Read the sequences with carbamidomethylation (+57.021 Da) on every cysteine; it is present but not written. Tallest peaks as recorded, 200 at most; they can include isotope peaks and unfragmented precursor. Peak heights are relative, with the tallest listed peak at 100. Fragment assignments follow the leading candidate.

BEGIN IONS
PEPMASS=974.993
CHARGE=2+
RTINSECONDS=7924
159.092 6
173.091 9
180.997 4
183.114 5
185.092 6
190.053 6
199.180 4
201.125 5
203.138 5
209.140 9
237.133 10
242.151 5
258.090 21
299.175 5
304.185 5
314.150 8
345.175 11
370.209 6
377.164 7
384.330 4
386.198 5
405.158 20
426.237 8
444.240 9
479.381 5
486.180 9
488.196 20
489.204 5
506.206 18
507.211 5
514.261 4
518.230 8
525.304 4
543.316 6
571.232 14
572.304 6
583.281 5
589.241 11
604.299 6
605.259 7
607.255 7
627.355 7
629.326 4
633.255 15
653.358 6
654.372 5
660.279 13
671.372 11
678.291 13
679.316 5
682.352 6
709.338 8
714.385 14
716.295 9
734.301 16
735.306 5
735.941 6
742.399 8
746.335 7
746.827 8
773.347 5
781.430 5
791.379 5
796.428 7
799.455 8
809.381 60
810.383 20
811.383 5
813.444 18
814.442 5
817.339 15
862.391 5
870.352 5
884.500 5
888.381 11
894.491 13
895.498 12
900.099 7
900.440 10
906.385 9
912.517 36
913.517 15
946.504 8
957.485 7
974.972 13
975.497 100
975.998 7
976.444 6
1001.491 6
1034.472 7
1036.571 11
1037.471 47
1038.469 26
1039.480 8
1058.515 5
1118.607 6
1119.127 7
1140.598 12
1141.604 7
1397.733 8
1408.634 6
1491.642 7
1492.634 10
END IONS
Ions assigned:
203.138: y2
304.185: y3
809.381: y7
1037.471: y9
444.240: b5
543.316: b6
671.372: b7
742.399: b8
912.517: b10
1140.598: b12
791.379: y7-18
426.237: b5-18
525.304: b6-18
653.358: b7-18
781.430: b9-18
894.491: b10-18
242.151: internal AGI
345.175: internal VSTG
370.209: internal QAGI
405.158: internal PCF
486.180: internal PMPC
506.206: internal PCFT
607.255: internal PCFTT
678.291: internal PCFTTA
507.211: internal PCFT+i
810.383: y7+i
811.383: y7+2i
895.498: b10-18+i
913.517: b10+i
1038.469: y9+i
1039.480: y9+2i
1141.604: b12+i
Leading candidate: VVSTGVQAGIPMPCFTTAL (0.90)
Modifications: only the fixed ones
Chemical formula: C86H141N21O26S2
Cleavages seen: 8 of 18
Observed mass: 1947.971 Da
Order taken from the database: V1-G5, G9-I10, P11-M12, P13-T16, A18-L19

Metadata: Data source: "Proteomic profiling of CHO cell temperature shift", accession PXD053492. The sample was sourced from Cricetulus griseus. Recorded for this sample: strain: CHO-K1 (monoclonal antibody producing); material: cells; medium: SFM-II; treatment: temperature shift to 31 °C. Peptides were generated by digestion with trypsin. Spectra were acquired by HCD fragmentation; the instrument was Orbitrap Eclipse.